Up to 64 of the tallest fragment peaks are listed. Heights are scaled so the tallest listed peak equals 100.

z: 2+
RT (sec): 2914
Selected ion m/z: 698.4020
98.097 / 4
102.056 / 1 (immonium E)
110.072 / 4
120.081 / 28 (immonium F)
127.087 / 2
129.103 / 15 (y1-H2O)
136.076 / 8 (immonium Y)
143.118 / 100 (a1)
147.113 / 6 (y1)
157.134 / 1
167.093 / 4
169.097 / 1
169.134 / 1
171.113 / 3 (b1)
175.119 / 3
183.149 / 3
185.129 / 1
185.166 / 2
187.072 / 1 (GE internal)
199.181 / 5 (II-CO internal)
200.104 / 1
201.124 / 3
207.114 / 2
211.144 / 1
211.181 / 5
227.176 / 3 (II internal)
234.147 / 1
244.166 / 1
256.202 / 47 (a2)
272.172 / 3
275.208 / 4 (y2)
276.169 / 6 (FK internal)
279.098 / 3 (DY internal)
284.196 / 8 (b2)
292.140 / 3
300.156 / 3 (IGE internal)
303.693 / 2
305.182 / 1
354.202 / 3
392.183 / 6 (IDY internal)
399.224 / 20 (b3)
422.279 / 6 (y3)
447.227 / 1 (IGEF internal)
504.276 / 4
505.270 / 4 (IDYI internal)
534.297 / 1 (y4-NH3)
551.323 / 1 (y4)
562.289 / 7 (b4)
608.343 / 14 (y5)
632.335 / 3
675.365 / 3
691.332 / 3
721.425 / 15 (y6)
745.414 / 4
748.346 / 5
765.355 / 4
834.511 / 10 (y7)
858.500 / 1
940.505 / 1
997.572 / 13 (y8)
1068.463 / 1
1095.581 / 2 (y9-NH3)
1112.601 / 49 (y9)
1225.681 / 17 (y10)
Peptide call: [Carbamidomethyl]-IIDYIIGEFKK - fair, 70% / [Carbamidomethyl]-IIDYLIGEFKK - speculative, 20% / something unlisted - speculative, 10%
Precursor neutral mass: 1394.789 Da

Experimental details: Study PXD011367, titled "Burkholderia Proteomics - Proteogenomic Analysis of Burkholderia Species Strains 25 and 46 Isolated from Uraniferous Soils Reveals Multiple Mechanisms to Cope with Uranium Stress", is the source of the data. The sample was obtained from Burkholderia sp. H5.7(2011). Sample conditions: strain: SRS-46; genome: SAMN08567954; material: cells; treatment: untreated (no uranium); dose: 0 µM uranium; time: 1 day; medium: 4 M medium with 0.04% yeast extract. Proteolysis: trypsin. These spectra were measured on Q Exactive.